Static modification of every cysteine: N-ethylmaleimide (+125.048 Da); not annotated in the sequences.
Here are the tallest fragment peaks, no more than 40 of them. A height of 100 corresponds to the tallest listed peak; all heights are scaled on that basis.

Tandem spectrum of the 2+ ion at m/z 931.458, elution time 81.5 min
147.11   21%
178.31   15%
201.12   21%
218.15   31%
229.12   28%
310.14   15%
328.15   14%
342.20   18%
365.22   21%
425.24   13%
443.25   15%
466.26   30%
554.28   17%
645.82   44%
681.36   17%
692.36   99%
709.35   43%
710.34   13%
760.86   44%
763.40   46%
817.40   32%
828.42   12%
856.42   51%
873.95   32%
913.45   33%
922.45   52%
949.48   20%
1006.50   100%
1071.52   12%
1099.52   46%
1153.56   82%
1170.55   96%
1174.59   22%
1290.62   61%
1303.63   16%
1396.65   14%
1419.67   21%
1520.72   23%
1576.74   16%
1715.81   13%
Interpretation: DLLTEHFGWAPETFAK [99%]
Modified residues: none
Explained intensity: 95%
Bond coverage: 14 of 15
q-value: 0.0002
Measured neutral mass: 1860.901 Da
Order not shown by the fragments: P11-E12
Fragment annotation:
1006.50	y9
692.36	y6
1170.55	b10
1153.56	y10
1290.62	y11
922.45	p-H2O++
856.42	b7
1099.52	b9
763.40	y7
760.86	y13++
645.82	y11++
709.35	b6
913.45	b8
873.95	y15++
817.40	y14++
218.15	y2
466.26	y4
229.12	b2
1520.72	y13
201.12	a2
1419.67	y12
147.11	y1
365.22	y3
949.48	y8
342.20	b3
681.36	a6
554.28	b5-H2O
443.25	b4
310.14	internal PET-H2O
328.15	internal PET
1396.65	b12
710.34	y12++
425.24	b4-H2O
1715.81	b15
828.42	a7
1071.52	a9

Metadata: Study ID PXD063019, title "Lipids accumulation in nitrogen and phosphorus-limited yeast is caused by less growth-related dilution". Organisms in this study: Yarrowia lipolytica and Rhodotorula toruloides. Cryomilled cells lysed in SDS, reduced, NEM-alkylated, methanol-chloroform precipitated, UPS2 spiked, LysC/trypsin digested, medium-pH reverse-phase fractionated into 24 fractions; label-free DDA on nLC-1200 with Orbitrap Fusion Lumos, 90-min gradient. Sample conditions: strain: IFO0880; material: cells; method: label-free data-dependent acquisition, Orbitrap Fusion Lumos. Proteolytic enzyme: trypsin. The peptide ions were fragmented by HCD.